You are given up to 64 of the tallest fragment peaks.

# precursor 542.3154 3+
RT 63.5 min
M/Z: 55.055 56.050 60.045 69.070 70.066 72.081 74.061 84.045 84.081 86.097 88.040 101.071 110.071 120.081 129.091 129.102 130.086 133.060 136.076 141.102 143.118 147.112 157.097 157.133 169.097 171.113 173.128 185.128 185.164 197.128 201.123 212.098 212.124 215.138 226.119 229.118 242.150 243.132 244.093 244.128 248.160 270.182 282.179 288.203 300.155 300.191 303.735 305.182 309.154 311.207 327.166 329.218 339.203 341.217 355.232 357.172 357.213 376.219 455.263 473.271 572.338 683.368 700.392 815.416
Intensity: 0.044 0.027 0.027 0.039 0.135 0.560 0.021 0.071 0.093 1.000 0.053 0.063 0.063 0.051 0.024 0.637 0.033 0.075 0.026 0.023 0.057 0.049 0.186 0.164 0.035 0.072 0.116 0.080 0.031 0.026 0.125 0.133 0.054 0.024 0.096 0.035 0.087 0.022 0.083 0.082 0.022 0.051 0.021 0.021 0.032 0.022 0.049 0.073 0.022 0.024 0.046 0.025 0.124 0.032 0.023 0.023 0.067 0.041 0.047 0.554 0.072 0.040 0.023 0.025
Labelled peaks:
147.112 y(1) +K
74.061 y(1)^2
248.160 y(2) +T
305.182 y(3) +G
376.219 y(4) +A
473.271 y(5) +P
572.338 y(6) +V
700.392 y(7) +Q
815.416 y(8) +D
157.097 b(2) +GV
244.128 b(3) +S
357.213 b(4) +L
130.086 y(1)-NH3
455.263 y(5)-H2O
683.368 y(7)-NH3
226.119 b(3)-H2O
339.203 b(4)-H2O
129.102 a(2)
329.218 a(4)
141.102 int. PA-CO
143.118 int. GL-CO
157.133 int. LA-CO
169.097 int. PA
171.113 int. GL
173.128 int. SL-CO
185.128 int. LA
197.128 int. VP
201.123 int. SL
229.118 int. ID
242.150 int. GLA
244.093 int. DQ
270.182 int. LVG
282.179 int. VSL-H2O
300.155 int. AID
300.191 int. VSL
327.166 int. PAGT
341.217 int. VGLA
355.232 int. GLAI
60.045 imm. S
70.066 imm. P
72.081 imm. V
84.045 imm. Q-NH3
84.081 imm. K-NH3
86.097 imm. L/I
88.040 imm. D
101.071 imm. Q
Matches:
1. GVSLVGLAIDQVPAGTK, almost certain, 99%
Mods: none; Chemical formula: C72H125N19O23; Calculated mass: 1623.9196 Da; Intensity explained: 88%; Cleavages seen: 11 of 16; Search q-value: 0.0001; Protein match: Methionine--tRNA ligase (metG, A0A3F3HG39); Position in protein: 499-515; Organism: Fructobacillus tropaeoli; Measured neutral mass: 1623.924 Da

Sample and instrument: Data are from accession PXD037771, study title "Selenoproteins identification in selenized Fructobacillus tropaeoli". The sample was prepared from Fructobacillus tropaeoli. Sample conditions: strain: CRL 2034; material: cell-free extract; medium: MRSf; time: 24 h growth; extract: size-exclusion chromatography selenium peak fraction, trypsin digest. enzyme=trypsin. Instrument used: Q Exactive HF. Fragmentation used: HCD.